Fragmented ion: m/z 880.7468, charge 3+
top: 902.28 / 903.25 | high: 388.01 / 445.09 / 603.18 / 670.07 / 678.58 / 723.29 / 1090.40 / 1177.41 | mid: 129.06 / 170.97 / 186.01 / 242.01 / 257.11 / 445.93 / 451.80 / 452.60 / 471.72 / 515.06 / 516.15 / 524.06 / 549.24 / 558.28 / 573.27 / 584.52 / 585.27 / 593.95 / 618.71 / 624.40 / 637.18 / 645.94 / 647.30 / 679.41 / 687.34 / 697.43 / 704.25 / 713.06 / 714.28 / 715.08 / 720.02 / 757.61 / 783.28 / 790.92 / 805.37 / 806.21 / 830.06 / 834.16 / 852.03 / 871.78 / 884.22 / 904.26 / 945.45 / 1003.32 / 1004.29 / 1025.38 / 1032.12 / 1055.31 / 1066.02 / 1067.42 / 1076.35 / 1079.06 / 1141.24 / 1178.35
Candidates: {"ASTPSKDSNTSQSTASSTPTTSAGPGSK": 0.99}
Modified residues: none
Theoretical neutral mass: 2639.2158 Da
Explained intensity: 44%
Bond coverage: 11 of 27
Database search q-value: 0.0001
Protein match: NuA4 complex subunit EAF3 homolog (MRG15, Q9Y0I1)
Location: 118-145
Organism: Drosophila melanogaster
Measured neutral mass: 2639.219 Da
Order not fixed by the main ion series: A1-S11, Q12-A15, P25-K28
Peak identities:
ion	m/z
y10	902.28
y10 13C	903.25
y13	1177.41
y7	603.18
y5	445.09
y12	1090.40
b15-H2O^2	723.29
y4	388.01
b3-H2O	242.01
y13 13C	1178.35
y10^2	451.80
y11	1003.32
b11	1076.35
y17^2	783.28
y8	704.25
y6	516.15
y9	805.37

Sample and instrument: Species in the dataset: Drosophila melanogaster and Homo sapiens. Conditions of this sample: strain: S2. For digestion, trypsin was used. Instrument: Orbitrap Fusion. MS2 resolution: low (0.5 m/z tolerance).